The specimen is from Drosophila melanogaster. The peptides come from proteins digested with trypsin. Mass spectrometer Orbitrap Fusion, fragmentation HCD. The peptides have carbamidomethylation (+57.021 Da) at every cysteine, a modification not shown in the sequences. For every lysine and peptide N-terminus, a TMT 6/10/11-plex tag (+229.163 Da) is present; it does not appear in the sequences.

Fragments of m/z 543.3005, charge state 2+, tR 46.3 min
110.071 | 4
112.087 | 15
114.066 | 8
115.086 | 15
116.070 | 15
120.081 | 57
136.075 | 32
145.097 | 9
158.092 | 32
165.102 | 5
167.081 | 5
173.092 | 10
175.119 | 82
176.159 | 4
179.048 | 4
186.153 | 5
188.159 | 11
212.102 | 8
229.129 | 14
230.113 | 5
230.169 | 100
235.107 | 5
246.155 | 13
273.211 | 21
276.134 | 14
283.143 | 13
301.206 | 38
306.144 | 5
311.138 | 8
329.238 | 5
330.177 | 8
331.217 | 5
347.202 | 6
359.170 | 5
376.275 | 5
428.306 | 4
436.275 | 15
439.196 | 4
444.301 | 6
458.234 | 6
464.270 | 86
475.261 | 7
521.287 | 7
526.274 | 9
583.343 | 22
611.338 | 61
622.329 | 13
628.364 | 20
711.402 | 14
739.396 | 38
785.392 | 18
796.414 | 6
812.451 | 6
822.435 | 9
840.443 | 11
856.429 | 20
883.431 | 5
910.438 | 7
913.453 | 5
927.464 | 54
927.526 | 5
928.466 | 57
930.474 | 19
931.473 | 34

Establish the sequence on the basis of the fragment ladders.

Taking the precursor at m/z 543.3005 with its charge of 2+, we get a neutral mass of 1084.586 Da.

Here is the y series, read from the C-terminus and starting from water plus a proton (19.018):
y1 175.119: +156.101 = R
y2 246.155: +71.036 = A
y3 347.202: +101.047 = T
y4 475.261: +128.059 = Q
y5 622.329: +147.068 = F
y6 785.392: +163.063 = Y
Subtracting the last y ion from MH+: 300.20 = A with the terminal +229.16

The b ions, taken from the N-terminus, build up from a proton (1.007):
b1 301.206: +300.199 = A with the terminal +229.16
b2 464.270: +163.064 = Y
b3 611.338: +147.068 = F
b4 739.396: +128.058 = Q
b5 840.443: +101.047 = T
The whole peptide (MH+ - H2O) lies 227.14 above the last b ion, matching perhaps A + R, or L/I + N, or Q + V (order unknown)

matched_peptide = AYFQTAR; calculated_mass = 1084.587 Da.

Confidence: very high, 99%
Explained peaks:
mz,ion
175.119,y1
246.155,y2
347.202,y3
475.261,y4
622.329,y5
785.392,y6
301.206,b1
464.270,b2
611.338,b3
739.396,b4
840.443,b5
158.092,y1-NH3
229.129,y2-NH3
330.177,y3-NH3
458.234,y4-NH3
822.435,b5-H2O
273.211,a1
436.275,a2
583.343,a3
711.402,a4
812.451,a5
145.097,int TA-CO
173.092,int TA
212.102,int QT-H2O
230.113,int QT
276.134,int FQ
283.143,int YF-CO
311.138,int YF
439.196,int YFQ
112.087,imm. R-NH3
120.081,imm. F
136.075,imm. Y
230.169,cleaved tag